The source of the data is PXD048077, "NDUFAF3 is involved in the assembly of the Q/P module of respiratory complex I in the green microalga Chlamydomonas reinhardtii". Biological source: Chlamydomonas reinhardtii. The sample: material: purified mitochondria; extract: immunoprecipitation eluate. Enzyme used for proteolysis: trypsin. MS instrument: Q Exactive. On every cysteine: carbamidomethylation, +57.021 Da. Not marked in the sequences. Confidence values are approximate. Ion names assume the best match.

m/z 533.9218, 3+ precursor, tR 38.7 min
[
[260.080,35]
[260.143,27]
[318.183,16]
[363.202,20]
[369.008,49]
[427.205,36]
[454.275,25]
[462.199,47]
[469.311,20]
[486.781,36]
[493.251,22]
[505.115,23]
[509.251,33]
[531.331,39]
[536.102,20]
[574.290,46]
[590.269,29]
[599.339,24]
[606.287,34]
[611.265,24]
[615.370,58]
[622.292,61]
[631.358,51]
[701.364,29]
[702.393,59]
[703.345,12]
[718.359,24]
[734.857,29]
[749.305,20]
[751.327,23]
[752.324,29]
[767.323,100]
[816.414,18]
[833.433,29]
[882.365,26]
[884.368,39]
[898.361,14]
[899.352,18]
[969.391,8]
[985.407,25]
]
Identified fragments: 493.251 = y4 | 622.292 = y5 +E | 751.327 = y6 +E | 898.361 = y7 +M(ox) | 985.407 = y8 +S | 606.287 = y10^2 +LL | 734.857 = y12^2 +KE | 260.143 = b2 +MK | 702.393 = b6 | 574.290 = y10-CH4SO^2 | 611.265 = b10-NH3^2
Putative peptide: MKELLSM(ox)EEMNTK [50%] or MKELLSMEEM(ox)NTK [45%]
Positional isomers that this scan does not fully resolve.
Protein: Uncharacterized protein (CHLRE_02g077200v5, A0A2K3E093) | Position in protein: 1-13 | Species: Chlamydomonas reinhardtii | Measured neutral mass: 1598.744 Da